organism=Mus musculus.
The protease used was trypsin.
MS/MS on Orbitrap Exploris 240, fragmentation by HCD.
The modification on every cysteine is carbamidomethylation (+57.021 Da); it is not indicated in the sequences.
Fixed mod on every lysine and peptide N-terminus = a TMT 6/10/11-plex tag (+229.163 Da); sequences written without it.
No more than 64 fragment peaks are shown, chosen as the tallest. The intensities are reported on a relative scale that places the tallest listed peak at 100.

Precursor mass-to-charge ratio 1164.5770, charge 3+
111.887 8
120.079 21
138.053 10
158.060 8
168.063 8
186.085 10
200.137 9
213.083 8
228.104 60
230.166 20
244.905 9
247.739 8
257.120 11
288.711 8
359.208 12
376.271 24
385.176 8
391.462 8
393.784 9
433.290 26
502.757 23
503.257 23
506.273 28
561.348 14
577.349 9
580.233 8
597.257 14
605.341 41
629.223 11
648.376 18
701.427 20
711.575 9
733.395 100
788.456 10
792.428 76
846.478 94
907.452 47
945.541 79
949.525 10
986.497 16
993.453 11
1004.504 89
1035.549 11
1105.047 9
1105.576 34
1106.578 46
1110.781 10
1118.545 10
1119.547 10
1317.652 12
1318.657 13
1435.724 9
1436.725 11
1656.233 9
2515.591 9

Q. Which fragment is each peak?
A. {"Imm-F": 120.079, "GQ internal": 186.085, "PD internal": 213.083, "whole tag": 230.166, "QQ internal": 257.120, "b1": 359.208, "y1": 376.271, "AGQQ internal": 385.176, "y2": 433.290, "y8^2": 502.757, "y8^2 13C": 503.257, "b2": 506.273, "y3": 561.348, "a3": 577.349, "PDAGQQ internal": 597.257, "b3": 605.341, "y4": 648.376, "b4": 733.395, "y6": 792.428, "b5": 846.478, "y7": 907.452, "b6": 945.541, "y8-H2O": 986.497, "y8": 1004.504, "b7": 1105.576, "b7 13C": 1106.578, "y9": 1118.545, "y9 13C": 1119.547, "b9": 1317.652, "b9 13C": 1318.657, "y12": 1435.724, "y12 13C": 1436.725}

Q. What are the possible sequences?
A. EFVQLVCPDAGQQAGQVGFLNPN[+0.9840]GSSQGK
Assignment confidence: confident, 99%

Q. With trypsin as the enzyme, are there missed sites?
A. No missed sites.

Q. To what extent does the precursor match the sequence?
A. Calc. m/z 1164.5925, error -13.3 ppm.